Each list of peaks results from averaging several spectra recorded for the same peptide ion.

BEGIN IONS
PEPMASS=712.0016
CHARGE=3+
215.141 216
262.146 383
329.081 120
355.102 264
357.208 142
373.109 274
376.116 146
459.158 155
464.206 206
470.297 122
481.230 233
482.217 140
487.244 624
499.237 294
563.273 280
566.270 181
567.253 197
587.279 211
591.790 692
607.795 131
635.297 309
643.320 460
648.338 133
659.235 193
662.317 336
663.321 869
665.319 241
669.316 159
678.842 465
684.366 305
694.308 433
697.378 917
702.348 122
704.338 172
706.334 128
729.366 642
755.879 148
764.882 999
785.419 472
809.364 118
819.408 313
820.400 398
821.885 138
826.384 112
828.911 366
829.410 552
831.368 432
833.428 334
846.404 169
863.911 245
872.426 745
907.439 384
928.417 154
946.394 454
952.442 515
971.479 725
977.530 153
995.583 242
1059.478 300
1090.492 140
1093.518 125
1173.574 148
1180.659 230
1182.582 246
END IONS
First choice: ETC[Carbamidomethyl]SQATALLLDHMVSDSR (firm)
Formula: C86H144N26O33S2 | Explained intensity: 44% | Cleavages seen: 14 of 18
Fragment ions: 262.146 y2, 357.208 int. ATAL, 373.109 b3-H2O, 464.206 y4, 563.273 y5, 635.297 y17^3, 643.320 y11^2, 659.235 b6-H2O, 678.842 y12^2, 694.308 y6, 729.366 y13^2, 755.879 y14-H2O^2, 764.882 y14^2, 820.400 y15-NH3^2, 828.911 y15^2, 829.410 y15^2 isotope, 831.368 y7, 863.911 y16-NH3^2, 872.426 y16^2, 946.394 y8, 952.442 y17^2, 1059.478 y9

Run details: Sample organism: Zea mays. The method of fragmentation was CID.